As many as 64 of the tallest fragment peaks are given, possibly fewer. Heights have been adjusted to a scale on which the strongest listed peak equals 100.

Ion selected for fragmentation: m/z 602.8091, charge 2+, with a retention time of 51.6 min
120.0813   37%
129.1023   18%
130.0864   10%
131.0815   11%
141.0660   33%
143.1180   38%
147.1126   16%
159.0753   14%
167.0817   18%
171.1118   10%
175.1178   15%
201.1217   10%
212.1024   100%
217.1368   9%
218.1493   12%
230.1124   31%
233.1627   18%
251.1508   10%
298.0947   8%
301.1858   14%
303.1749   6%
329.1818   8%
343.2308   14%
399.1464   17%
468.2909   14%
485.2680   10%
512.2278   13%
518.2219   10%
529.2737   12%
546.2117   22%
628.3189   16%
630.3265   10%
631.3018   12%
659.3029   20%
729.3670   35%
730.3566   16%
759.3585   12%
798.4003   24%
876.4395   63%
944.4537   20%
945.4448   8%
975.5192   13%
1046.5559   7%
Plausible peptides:
#1 GTAVFTC(cam)HIAK - near certain
Elemental formula: C53H85N15O15S
Monoisotopic mass: 1203.6070 Da
Intensity explained: 71%
Backbone bonds with an ion: 8 of 10
Residues the ladder does not order: G1-T2, H8-I9
Annotated peaks: y1 = 147.1126 | y2 = 218.1493 | y4 = 468.2909 | y5 = 628.3189 | y6 = 729.3670 | y7 = 876.4395 | y8 = 975.5192 | y9 = 1046.5559 | b2 = 159.0753 | b3 = 230.1124 | b4 = 329.1818 | y1-H2O = 129.1023 | y1-NH3 = 130.0864 | y2-NH3 = 201.1217 | b2-H2O = 141.0660 | b3-H2O = 212.1024 | a2 = 131.0815 | a4 = 301.1858 | int(AV-CO) = 143.1180 | int(AV) = 171.1118 | int(HI) = 251.1508 | int(C(cam)H) = 298.0947 | int(TC(cam)H) = 399.1464 | int(TC(cam)HI) = 512.2278 | int(FTC(cam)H) = 546.2117 | imm F = 120.0813

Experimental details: Species sampled: Rattus norvegicus. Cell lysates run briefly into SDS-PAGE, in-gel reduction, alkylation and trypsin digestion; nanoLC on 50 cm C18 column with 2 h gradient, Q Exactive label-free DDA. Protease: trypsin. Spectrometer: Q Exactive.